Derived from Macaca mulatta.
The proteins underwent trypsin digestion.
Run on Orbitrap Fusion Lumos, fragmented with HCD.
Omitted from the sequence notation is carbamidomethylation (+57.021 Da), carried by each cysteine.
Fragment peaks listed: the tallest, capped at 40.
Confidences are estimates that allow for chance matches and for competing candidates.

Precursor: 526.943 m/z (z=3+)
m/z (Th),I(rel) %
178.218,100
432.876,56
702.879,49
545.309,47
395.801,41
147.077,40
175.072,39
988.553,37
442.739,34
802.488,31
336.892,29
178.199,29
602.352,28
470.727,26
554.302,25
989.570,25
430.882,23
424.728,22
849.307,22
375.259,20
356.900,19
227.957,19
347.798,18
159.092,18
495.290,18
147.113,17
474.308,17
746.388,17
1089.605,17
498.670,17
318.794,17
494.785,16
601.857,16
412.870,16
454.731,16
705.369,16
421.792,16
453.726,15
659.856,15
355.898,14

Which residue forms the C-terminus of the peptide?
Residue: lysine (K).

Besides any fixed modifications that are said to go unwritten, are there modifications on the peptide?
Modifications to report: none.

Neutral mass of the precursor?
From (m/z − 1.00728) × 3 we get 1577.807 Da.

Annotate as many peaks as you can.
mz,ion
147.113,y1 +K
802.488,y7
988.553,y8 +W
494.785,y8++
1089.605,y9 +T
545.309,y9++
601.857,y10++ +L
702.879,y12++ +SD
746.388,y13++ +S
175.072,b2 +SS
147.077,a2
159.092,immonium W
495.290,y8++ M+1

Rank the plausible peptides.
1. SSSDLTWDNLKGKK, probability 99%

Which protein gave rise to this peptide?
Serotransferrin (TF, F7DHR8), residues 454 to 467 (other genes whose proteins hold it: 1).

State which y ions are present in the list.
y1, y7, y8, y9, y10, y12 and y13.